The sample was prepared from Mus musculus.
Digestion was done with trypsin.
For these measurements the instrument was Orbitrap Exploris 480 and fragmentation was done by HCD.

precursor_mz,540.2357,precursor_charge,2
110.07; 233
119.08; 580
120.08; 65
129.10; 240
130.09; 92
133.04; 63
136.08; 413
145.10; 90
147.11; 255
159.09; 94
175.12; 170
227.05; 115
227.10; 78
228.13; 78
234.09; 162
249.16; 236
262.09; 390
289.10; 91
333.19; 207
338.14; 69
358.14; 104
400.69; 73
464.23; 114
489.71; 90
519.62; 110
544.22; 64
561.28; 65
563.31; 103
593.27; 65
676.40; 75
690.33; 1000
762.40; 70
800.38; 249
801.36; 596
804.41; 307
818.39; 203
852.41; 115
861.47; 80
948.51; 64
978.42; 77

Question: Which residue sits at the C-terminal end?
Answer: Lysine, K.

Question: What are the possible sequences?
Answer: TC[Carbamidomethyl]QPEMWK [99%]

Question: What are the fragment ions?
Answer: {"y1-H2O": 129.10, "y1-NH3": 130.09, "imm C(cam)": 133.04, "y1": 147.11, "imm W": 159.09, "internal PE": 227.10, "a2": 234.09, "b2": 262.09, "internal C[Carbamidomethyl]Q": 289.10, "y2": 333.19, "internal PEM": 358.14, "y6-H2O++": 400.69, "y3": 464.23, "y7++": 489.71, "internal PEMW": 544.22, "y4": 593.27, "y5": 690.33, "y6-H2O": 800.38, "y6-NH3": 801.36, "y6": 818.39, "y7": 978.42}